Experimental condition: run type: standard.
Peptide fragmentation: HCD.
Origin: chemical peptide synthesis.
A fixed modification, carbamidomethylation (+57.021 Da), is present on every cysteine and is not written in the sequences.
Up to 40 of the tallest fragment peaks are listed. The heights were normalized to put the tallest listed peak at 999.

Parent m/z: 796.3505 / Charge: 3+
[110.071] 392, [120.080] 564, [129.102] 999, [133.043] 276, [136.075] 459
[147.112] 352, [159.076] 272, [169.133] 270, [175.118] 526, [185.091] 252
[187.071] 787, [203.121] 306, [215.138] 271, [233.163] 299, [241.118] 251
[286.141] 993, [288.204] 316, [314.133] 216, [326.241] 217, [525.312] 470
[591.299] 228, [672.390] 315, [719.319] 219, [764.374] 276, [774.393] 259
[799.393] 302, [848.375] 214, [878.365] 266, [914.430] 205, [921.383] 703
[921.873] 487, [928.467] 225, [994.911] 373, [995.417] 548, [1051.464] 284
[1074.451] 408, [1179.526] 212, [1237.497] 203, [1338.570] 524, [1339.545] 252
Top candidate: DAVLFSSDDVTYCDAHRAGCK
Reliability: confident
Mods: only the fixed ones
Calculated monoisotopic mass: 2386.0318 Da
Precursor error: -0.9 ppm
Explained intensity: 61%
Assigned peaks: imm H (110.07); imm F (120.08); y1-H2O (129.10); imm C(cam) (133.04); imm Y (136.08); y1 (147.11); a2 (159.08); b2 (187.07); b3 (286.14); y5 (591.30); y12^2 (719.32); y7 (799.39); y8 (914.43); y16^2 (921.38); y17^2 (994.91); y17^2 isotope (995.42); y18^2 (1051.46); y9 (1074.45); y10 (1237.50); y11 (1338.57)